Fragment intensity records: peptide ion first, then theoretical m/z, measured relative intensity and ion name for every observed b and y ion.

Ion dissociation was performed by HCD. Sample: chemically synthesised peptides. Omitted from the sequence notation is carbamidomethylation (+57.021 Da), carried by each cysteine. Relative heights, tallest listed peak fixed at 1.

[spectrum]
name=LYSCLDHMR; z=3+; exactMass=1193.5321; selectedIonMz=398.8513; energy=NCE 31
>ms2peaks
'175.119' '0.460' = y1
'222.113' '0.060' = y3^2
'277.155' '0.030' = b2
'279.626' '0.040' = y4^2
'306.159' '0.250' = y2
'336.168' '0.100' = y5^2
'416.184' '0.330' = y6^2
'443.218' '1.000' = y3
'459.700' '0.380' = y7^2
'524.217' '0.020' = b4
'541.231' '0.100' = y8^2
'558.245' '0.750' = y4
'671.329' '0.810' = y5
'831.360' '0.330' = y6
'918.392' '0.320' = y7

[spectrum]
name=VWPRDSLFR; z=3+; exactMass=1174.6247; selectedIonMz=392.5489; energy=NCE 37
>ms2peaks
'175.119' '0.500' = y1
'286.155' '0.040' = b2
'322.187' '0.070' = y2
'397.219' '0.080' = y6^2
'435.271' '0.040' = y3
'445.746' '1.000' = y7^2
'522.303' '0.290' = y4
'538.785' '0.160' = y8^2
'637.330' '0.300' = y5

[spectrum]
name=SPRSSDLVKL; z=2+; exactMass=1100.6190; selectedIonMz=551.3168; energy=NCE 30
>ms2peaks
'132.102' '0.020' = y1
'260.197' '0.360' = y2
'315.646' '0.010' = b6^2
'359.265' '0.020' = y3
'372.188' '0.020' = b7^2
'472.349' '0.020' = y4
'485.769' '0.020' = b9^2
'630.284' '0.260' = b6
'743.368' '0.420' = b7
'842.437' '1.000' = b8
'970.532' '0.030' = b9

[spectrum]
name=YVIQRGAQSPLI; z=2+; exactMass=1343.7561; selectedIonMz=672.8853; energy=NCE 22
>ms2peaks
'132.102' '0.030' = y1
'245.186' '0.050' = y2
'263.139' '0.310' = b2
'342.239' '1.000' = y3
'376.223' '0.060' = b3
'429.271' '0.500' = y4
'458.754' '0.030' = b8^2
'502.270' '0.180' = b9^2
'504.282' '0.020' = b4
'550.796' '0.410' = b10^2
'557.329' '0.060' = y5
'591.354' '0.010' = y11^2
'607.338' '0.610' = b11^2
'660.383' '0.090' = b5
'685.388' '0.040' = y7
'717.404' '0.020' = b6
'788.441' '0.080' = b7
'841.489' '0.040' = y8
'916.500' '0.310' = b8
'969.548' '0.070' = y9
'1003.532' '0.480' = b9
'1082.632' '0.130' = y10
'1213.669' '0.050' = b11

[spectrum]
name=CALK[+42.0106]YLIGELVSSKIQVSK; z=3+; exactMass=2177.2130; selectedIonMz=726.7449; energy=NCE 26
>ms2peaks
'147.113' '0.130' = y1
'232.075' '0.690' = b2
'234.145' '0.230' = y2
'333.213' '0.060' = y3
'345.159' '0.560' = b3
'438.761' '0.110' = y8^2
'461.272' '0.050' = y4
'488.295' '0.060' = y9^2
'515.265' '0.290' = b4
'544.837' '0.060' = y10^2
'545.784' '0.050' = b9^2
'574.356' '0.130' = y5
'637.869' '0.330' = y12^2
'678.328' '0.150' = b5
'694.411' '0.290' = y13^2
'702.451' '0.060' = y6
'750.953' '0.370' = y14^2
'789.483' '0.120' = y7
'791.412' '0.240' = b6
'832.485' '1.000' = y15^2
'876.515' '0.460' = y8
'904.496' '0.160' = b7
'917.538' '0.640' = y16^2
'974.080' '0.550' = y17^2
'975.583' '0.410' = y9
'1088.667' '0.110' = y10
'1090.560' '0.160' = b9
'1274.731' '0.230' = y12
'1387.816' '0.050' = y13

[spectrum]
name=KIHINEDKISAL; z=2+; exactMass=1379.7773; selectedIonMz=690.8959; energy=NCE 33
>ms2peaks
'132.102' '0.310' = y1
'203.139' '0.296' = y2
'242.186' '0.197' = b2
'290.171' '0.211' = y3
'379.245' '0.563' = b3
'403.255' '0.042' = y4
'425.725' '0.240' = b7^2
'489.772' '0.479' = b8^2
'492.329' '0.437' = b4
'501.777' '0.014' = y9^2
'531.350' '0.099' = y5
'546.314' '0.338' = b9^2
'570.306' '1.000' = y10^2
'589.830' '0.352' = b10^2
'606.372' '0.099' = b5
'625.349' '0.296' = b11^2
'626.848' '0.085' = y11^2
'646.377' '0.085' = y6
'735.415' '0.141' = b6
'775.420' '0.042' = y7
'850.442' '0.549' = b7
'889.463' '0.254' = y8
'978.537' '0.282' = b8
'1002.547' '0.155' = y9
'1091.621' '0.113' = b9
'1139.605' '0.113' = y10
'1178.653' '0.042' = b10
'1252.690' '0.014' = y11

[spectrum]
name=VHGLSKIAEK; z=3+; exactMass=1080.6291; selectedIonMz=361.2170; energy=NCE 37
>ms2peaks
'147.113' '0.900' = y1
'230.642' '0.020' = y4^2
'237.135' '1.000' = b2
'276.155' '0.400' = y2
'294.156' '0.710' = b3
'338.205' '0.030' = y6^2
'347.193' '0.980' = y3
'368.229' '0.080' = b7^2
'407.240' '0.110' = b4
'460.277' '0.360' = y4
'491.788' '0.020' = y9^2
'494.272' '0.060' = b5
'588.372' '0.050' = y5
'622.367' '0.020' = b6
'675.404' '0.100' = y6
'845.509' '0.030' = y8

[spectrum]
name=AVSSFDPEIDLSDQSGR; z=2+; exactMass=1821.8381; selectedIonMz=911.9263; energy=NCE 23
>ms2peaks
'171.113' '0.060' = b2
'258.145' '0.060' = b3
'319.172' '0.060' = y3
'562.258' '0.060' = y5
'607.272' '0.390' = b6
'608.794' '0.180' = y11^2
'649.290' '0.130' = y6
'666.307' '0.060' = y12^2
'762.374' '0.130' = y7
'783.358' '0.110' = y14^2
'826.874' '0.260' = y15^2
'877.401' '0.250' = y8
'946.452' '0.060' = b9
'990.485' '0.090' = y9
'1216.580' '1.000' = y11
'1331.607' '0.420' = y12
'1478.676' '0.120' = y13
'1652.740' '0.090' = y15

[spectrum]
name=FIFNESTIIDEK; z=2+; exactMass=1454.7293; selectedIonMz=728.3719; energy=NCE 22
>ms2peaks
'147.113' '0.030' = y1
'261.160' '0.590' = b2
'276.155' '0.090' = y2
'391.182' '0.220' = y3
'408.228' '0.100' = b3
'504.266' '0.160' = y4
'522.271' '0.040' = b4
'524.761' '0.010' = y9^2
'598.296' '0.410' = y10^2
'617.350' '0.060' = y5
'651.314' '0.100' = b5
'654.838' '0.050' = y11^2
'718.398' '0.100' = y6
'738.346' '0.020' = b6
'805.430' '0.330' = y7
'839.393' '0.010' = b7
'934.473' '0.200' = y8
'952.477' '0.030' = b8
'1048.516' '0.350' = y9
'1065.562' '0.040' = b9
'1180.589' '0.020' = b10
'1195.584' '1.000' = y10
'1308.668' '0.020' = y11
'1309.631' '0.010' = b11

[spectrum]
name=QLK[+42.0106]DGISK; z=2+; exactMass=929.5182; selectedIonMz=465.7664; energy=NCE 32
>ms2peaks
'147.113' '0.380' = y1
'234.145' '1.000' = y2
'242.150' '0.090' = b2
'345.195' '0.260' = y6^2
'347.229' '0.070' = y3
'401.737' '0.090' = y7^2
'404.250' '0.550' = y4
'519.277' '0.850' = y5
'584.304' '0.010' = b5
'689.383' '0.700' = y6
'784.420' '0.070' = b7
'802.467' '0.150' = y7

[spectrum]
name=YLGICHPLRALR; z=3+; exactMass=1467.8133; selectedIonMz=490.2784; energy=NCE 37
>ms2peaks
'175.119' '0.250' = y1
'277.155' '0.070' = b2
'288.203' '0.010' = y2
'334.176' '0.040' = b3
'359.240' '0.040' = y3
'363.243' '0.100' = y6^2
'431.772' '0.100' = y7^2
'511.787' '0.220' = y8^2
'568.329' '0.060' = y9^2
'596.840' '1.000' = y10^2
'653.382' '0.220' = y11^2
'725.478' '0.070' = y6
'862.537' '0.010' = y7

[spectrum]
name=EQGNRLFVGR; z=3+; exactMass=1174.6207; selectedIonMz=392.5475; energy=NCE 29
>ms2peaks
'175.119' '0.120' = y1
'232.140' '0.190' = y2
'331.209' '0.340' = y3
'374.235' '0.080' = y6^2
'431.256' '0.080' = y7^2
'459.767' '1.000' = y8^2
'478.277' '0.260' = y4
'523.796' '0.100' = y9^2
'591.361' '0.090' = y5